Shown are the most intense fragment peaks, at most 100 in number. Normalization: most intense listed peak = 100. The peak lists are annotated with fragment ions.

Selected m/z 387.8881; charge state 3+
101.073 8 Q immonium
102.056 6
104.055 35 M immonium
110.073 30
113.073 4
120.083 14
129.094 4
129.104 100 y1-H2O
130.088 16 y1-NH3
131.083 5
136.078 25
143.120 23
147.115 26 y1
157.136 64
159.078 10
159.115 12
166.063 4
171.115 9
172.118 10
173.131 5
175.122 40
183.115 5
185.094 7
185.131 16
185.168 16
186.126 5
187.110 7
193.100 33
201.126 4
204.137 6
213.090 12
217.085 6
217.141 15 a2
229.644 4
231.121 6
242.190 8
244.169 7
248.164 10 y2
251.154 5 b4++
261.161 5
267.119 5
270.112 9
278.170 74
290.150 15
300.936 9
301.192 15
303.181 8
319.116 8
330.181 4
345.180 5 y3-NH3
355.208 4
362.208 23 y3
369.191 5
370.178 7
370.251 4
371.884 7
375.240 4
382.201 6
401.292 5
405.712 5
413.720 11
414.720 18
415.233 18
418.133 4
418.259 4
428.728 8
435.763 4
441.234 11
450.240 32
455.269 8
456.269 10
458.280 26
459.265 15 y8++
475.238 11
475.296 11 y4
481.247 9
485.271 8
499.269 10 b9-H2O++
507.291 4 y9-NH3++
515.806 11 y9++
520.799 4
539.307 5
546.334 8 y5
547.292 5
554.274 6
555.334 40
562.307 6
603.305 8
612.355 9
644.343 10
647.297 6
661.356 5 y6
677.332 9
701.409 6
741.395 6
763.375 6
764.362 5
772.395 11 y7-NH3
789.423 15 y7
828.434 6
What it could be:
1) MLKQDALNTK, probability 0.99
Modifications: none
Monoisotopic mass: 1160.6223 Da
Error: +17.3 ppm
Share of listed intensity explained: 27%
Bonds covered: 9 of 9
Observed mass: 1160.642 Da
Order not fixed by the main ion series: none

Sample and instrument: The sample: material: bacterial cells; medium: meat simulation medium; time: exponential growth phase. The sample was digested using trypsin. Fragmentation was carried out by HCD, with Q Exactive HF-X as the instrument.